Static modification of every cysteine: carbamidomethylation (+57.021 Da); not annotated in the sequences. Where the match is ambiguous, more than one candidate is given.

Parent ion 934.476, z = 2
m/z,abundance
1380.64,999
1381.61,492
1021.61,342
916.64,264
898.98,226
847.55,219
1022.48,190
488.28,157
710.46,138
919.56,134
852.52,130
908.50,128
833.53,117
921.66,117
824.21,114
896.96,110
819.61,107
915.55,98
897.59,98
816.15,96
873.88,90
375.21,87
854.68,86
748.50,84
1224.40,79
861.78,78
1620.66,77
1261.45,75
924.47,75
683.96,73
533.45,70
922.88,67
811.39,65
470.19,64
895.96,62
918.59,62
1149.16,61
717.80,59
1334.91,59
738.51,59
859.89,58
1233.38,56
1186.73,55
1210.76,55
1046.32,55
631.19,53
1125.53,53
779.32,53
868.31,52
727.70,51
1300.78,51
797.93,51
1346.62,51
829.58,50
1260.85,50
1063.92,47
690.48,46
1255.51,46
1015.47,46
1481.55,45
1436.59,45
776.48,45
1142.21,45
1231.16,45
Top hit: VFQIPYVPGEDEAYIK
Estimated confidence: probable
Lower-ranked matches: none found
PTMs: none; Monoisotopic mass: 1866.9404 Da; Intensity explained: 48%; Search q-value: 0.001; Protein match: Rhodanese domain-containing protein (KP509_04G103300, A0A8T2V3K7); Species: Ceratopteris richardii
Interpreted peaks: {"1380.64": "y12", "1381.61": "y12 iso1", "1021.61": "y9", "916.64": "a8", "847.55": "b7", "1022.48": "y9 iso1", "488.28": "b4", "819.61": "a7", "375.21": "b3", "748.50": "b6", "924.47": "y8", "811.39": "y14++", "470.19": "b4-H2O", "738.51": "y6", "1346.62": "a12", "829.58": "b7-H2O"}

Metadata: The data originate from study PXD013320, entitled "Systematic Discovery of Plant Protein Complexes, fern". Sample source (organism): Ceratopteris richardii. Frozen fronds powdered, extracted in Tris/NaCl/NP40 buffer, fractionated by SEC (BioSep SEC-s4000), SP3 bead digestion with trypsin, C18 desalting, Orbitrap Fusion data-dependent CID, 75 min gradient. Sample conditions: run type: fraction series; material: frond extract; extract: native extract, size exclusion chromatography. Proteins were cut into peptides with trypsin. Measurements were performed with Orbitrap Fusion as the instrument. Expect fragment mass errors of up to 0.5 m/z.